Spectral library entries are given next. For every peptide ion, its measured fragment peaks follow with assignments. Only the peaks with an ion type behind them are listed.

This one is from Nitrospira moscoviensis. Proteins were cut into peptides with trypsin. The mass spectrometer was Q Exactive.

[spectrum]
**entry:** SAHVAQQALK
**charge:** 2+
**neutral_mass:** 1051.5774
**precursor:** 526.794
84.045/16.7 [Q-NH3 immonium]
86.097/23.9 [L/I immonium]
110.071/100.0 [H immonium]
129.102/24.4 [y1-H2O]
130.086/34.6 [y1-NH3]
131.081/18.6 [a2]
147.112/31.5 [y1]
209.139/20.6 [int HV-CO]
237.135/16.5 [int HV]
278.124/24.0 [b3-H2O]
296.134/80.4 [b3]
331.233/16.3 [y3]
447.761/26.1 [y8++]
658.382/50.6 [y6]
757.450/28.9 [y7]
Estimated confidence: confident

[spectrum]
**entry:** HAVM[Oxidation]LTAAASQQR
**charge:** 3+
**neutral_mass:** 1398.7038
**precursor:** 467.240
110.071/66.8 [H immonium]
175.118/52.2 [y1]
228.106/56.9 [b4++]
308.170/47.1 [b3]
326.165/55.7 [b6-H2O++]
455.203/100.0 [b4]
518.261/75.5 [y4]
589.300/77.1 [y5]
660.338/66.5 [y6]
731.374/75.7 [y7]
Estimated confidence: confident

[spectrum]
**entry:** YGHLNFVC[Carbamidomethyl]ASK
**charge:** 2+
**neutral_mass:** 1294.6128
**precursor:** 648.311
110.071/100.0 [H immonium]
120.080/9.5 [F immonium]
129.102/39.4 [y1-H2O]
130.086/17.8 [y1-NH3]
133.043/16.0 [C(cam) immonium]
136.075/18.2 [Y immonium]
147.112/30.9 [y1]
195.087/22.2 [int GH]
223.155/19.1 [int HL-CO]
234.143/18.3 [y2]
251.149/18.5 [int HL]
305.180/19.7 [y3]
330.152/8.4 [a3]
358.149/54.6 [b3]
465.210/33.1 [y4]
538.268/13.1 [y9++]
564.273/9.7 [y5]
825.383/23.1 [y7]
Estimated confidence: confident

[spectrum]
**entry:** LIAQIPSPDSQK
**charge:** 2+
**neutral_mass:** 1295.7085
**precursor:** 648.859
101.071/20.8 [Q immonium]
129.102/27.8 [y1-H2O]
130.086/10.1 [y1-NH3]
147.112/16.1 [y1]
199.179/98.4 [a2]
200.102/52.9 [int AQ]
227.174/60.2 [b2]
298.212/17.7 [b3]
313.184/23.3 [int IAQ]
426.267/23.4 [b4]
574.280/65.9 [y5]
758.364/100.0 [y7]
871.441/10.9 [y8]
Estimated confidence: confident